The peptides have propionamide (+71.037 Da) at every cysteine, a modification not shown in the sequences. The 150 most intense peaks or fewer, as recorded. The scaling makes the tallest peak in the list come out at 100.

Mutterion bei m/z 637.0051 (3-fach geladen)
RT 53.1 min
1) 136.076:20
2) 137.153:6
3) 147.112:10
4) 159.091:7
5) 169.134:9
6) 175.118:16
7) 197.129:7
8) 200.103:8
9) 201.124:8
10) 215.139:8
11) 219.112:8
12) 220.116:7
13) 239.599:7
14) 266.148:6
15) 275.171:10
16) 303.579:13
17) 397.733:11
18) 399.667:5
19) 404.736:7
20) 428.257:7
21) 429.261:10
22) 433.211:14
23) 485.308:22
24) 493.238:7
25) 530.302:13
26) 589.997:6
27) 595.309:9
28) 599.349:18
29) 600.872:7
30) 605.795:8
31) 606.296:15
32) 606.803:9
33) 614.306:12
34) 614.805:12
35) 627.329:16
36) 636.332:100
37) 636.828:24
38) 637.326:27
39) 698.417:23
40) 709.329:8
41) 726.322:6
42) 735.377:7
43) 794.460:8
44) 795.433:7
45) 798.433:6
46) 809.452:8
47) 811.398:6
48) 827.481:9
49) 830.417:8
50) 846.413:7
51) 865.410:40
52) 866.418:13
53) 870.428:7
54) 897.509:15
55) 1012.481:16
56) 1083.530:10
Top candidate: [Formyl]-KGQHLSDAFAQVNPLQK, uncertain; K[Formyl]GQHLSDAFAQVNPLQK, outside chance; KGQHLS[Formyl]DAFAQVNPLQK, outside chance
Assignments (first sequence):
147.112  y1 +K
275.171  y2 +Q
485.308  y4 +PL
599.349  y5 +N
698.417  y6 +V
897.509  y8 +AQ
865.410  b8
433.211  b8^2
1012.481  b9 +F
1083.530  b10 +A
606.296  b11^2 +Q
809.452  y7-17
606.803  b11^2 M+1
866.418  b8 M+1

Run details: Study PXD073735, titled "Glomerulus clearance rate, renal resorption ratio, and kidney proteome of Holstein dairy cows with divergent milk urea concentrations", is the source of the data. Sample source (organism): Bos taurus. Recorded for this sample: strain: German Holstein; material: kidney cortex and medulla; medium: total mixed ration, 15% crude protein. Proteins were digested with trypsin. Data acquired on Q Exactive HF.